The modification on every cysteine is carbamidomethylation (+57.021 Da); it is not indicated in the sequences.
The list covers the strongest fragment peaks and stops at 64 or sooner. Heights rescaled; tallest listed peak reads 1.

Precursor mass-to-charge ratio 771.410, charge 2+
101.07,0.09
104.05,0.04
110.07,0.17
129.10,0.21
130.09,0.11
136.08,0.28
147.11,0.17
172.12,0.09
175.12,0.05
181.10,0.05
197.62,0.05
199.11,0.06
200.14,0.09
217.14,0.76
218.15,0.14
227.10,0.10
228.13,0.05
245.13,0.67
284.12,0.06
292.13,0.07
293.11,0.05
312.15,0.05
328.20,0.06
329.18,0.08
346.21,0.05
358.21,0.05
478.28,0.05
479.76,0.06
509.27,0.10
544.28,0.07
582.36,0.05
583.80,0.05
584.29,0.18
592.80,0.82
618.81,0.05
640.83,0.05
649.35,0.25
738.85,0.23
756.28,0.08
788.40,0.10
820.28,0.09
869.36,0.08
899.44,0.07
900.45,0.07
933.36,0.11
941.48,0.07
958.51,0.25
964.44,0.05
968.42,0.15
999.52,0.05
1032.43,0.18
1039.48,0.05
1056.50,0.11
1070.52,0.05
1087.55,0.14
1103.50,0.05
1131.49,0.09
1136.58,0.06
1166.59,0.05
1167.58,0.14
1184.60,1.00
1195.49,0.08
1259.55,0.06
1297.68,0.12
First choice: MILPEGIQRENNK (confidence 99%)
PTMs: none
Chemical formula: C65H112N20O21S
Theoretical neutral mass: 1540.8032 Da
Explained intensity: 62%
Backbone bonds with an ion: 6 of 12
Source protein: Activating signal cointegrator 1 complex subunit 3 (ASCC3, Q8N3C0)
Location: 424-436
Observed mass: 1540.805 Da
Stretches of unproven order: M1-I2, G6-I7, Q8-N12
Assignments: 1184.60 (y10), 592.80 (y10^2+), 217.14 (a2), 245.13 (b2), 649.35 (y11^2+), 958.51 (y8), 129.10 (y1-18), 584.29 (y10-17^2+), 147.11 (y1), 1087.55 (y9), 1297.68 (y11), 130.09 (y1-17), 788.40 (y6), 227.10 (int. PE), 101.07 (Imm-Q), 544.28 (y9^2+), 941.48 (y8-17), 284.12 (int. PEG), 479.76 (y8^2+), 199.11 (int. PE-28), 358.21 (b3), 1166.59 (y10-18), 583.80 (y10-18^2+), 640.83 (y11-17^2+), 1070.52 (y9-17), 104.05 (Imm-M)

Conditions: organism=Homo sapiens. Conditions of this sample: strain: HEK293; material: cells; extract: total proteome; method: SILAC labelling; fraction: 06. Proteins were subjected to digestion with trypsin. Peptide fragmentation: HCD.